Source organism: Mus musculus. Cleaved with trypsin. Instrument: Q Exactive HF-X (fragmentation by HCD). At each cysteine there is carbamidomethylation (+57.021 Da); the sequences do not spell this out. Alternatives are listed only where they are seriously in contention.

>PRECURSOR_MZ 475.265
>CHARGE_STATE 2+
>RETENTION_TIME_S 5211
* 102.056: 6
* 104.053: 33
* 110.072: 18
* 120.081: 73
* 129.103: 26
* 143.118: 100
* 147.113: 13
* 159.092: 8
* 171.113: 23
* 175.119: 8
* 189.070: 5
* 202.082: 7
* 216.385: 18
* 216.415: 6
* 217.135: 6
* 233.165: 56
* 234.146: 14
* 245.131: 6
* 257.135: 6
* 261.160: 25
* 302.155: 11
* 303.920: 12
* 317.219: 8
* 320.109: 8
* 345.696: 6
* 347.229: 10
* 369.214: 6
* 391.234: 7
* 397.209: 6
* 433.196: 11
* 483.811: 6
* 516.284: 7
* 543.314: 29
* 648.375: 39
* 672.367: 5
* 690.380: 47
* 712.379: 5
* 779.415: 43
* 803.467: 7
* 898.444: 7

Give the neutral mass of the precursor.
948.515 Da, the result of (m/z minus 1.00728) times 2.

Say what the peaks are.
104.053 immonium M; 129.103 y1-H2O; 143.118 a2; 147.113 y1; 171.113 b2; 234.146 y2; 302.155 b3; 320.109 int MGM; 347.229 y3; 433.196 int IMGM; 648.375 y6; 779.415 y7

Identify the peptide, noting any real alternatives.
GIMGMLISK (99%)
Likely interfering peptide: FLFPEGIK (2+, m/z 475.77): 261.160 b2; 317.219 y3; 543.314 y5; 690.380 y6; 803.467 y7